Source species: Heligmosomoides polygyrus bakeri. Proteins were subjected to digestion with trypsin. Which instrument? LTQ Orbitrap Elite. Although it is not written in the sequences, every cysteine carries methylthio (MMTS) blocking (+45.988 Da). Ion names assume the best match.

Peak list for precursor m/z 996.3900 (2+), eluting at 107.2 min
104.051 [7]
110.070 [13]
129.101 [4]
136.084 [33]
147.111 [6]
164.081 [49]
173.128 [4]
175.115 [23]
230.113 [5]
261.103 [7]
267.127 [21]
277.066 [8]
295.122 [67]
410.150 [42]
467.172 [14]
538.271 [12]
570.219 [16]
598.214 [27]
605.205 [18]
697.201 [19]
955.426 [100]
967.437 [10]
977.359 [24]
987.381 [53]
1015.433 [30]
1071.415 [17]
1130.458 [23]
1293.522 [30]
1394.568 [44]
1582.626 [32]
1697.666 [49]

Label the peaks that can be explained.
b2 = 295.12; parent-H2O²⁺ = 987.38; y14 = 1697.67; b1 = 164.08; y11 = 1394.57; b3 = 410.15; y13 = 1582.63; y8 = 1015.43; y10 = 1293.52; b5 = 598.21; b8 = 977.36; y9 = 1130.46; a2 = 267.13; a5 = 570.22; b4 = 467.17; imm(H) = 110.07; imm(M) = 104.05

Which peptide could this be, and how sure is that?
1. [Delta:H(2)C(2)]-HMDGMTYDCYTENIAR, 0.90

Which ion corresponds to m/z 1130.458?
Identity of m/z 1130.458: y9 - the last 9 residues (DCYTENIAR), charge 1+.